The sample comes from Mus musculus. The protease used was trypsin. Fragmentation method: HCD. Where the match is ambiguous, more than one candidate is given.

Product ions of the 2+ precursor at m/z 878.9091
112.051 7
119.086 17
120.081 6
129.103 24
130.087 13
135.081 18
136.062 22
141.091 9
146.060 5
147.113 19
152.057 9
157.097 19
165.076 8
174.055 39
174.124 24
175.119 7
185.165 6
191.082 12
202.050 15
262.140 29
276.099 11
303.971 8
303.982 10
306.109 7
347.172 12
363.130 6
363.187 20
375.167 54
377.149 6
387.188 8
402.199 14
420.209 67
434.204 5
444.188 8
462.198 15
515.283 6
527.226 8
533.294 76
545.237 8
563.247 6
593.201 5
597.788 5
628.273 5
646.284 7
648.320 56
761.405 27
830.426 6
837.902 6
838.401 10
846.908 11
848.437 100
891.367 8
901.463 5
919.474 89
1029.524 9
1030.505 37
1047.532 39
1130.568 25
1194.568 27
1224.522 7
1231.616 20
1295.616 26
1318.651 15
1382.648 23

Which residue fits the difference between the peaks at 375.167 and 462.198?
The step is 87.031; serine (S) has residue mass 87.032 and matches it.

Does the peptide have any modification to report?
Yes, specifically dioxidation on W3 and oxidation on M6.

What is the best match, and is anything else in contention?
VGW[+31.9898]STM[+15.9949]QASLDLGTDK, 90%

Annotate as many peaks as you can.
129.103 a2
130.087 y1-NH3
147.113 y1
157.097 b2
262.140 y2
276.099 int GW[+31.9898]
306.109 int W[+31.9898]S
347.172 a3
363.130 int GW[+31.9898]S
363.187 y3
375.167 b3
377.149 int TM[+15.9949]Q
387.188 int ASLD
402.199 y4-H2O
420.209 y4
434.204 a4
444.188 b4-H2O
462.198 b4
515.283 y5-H2O
533.294 y5
545.237 b5-H2O
563.247 b5
597.788 y11 2+
646.284 b6-CH4SO
648.320 y6
761.405 y7
830.426 y8-H2O
846.908 prec-CH4SO 2+
848.437 y8
891.367 b8-H2O
901.463 y9-H2O
919.474 y9
1029.524 y10-H2O
1030.505 y10-NH3
1047.532 y10
1130.568 y11-CH4SO
1194.568 y11
1224.522 b11
1231.616 y12-CH4SO
1295.616 y12
1318.651 y13-CH4SO
1382.648 y13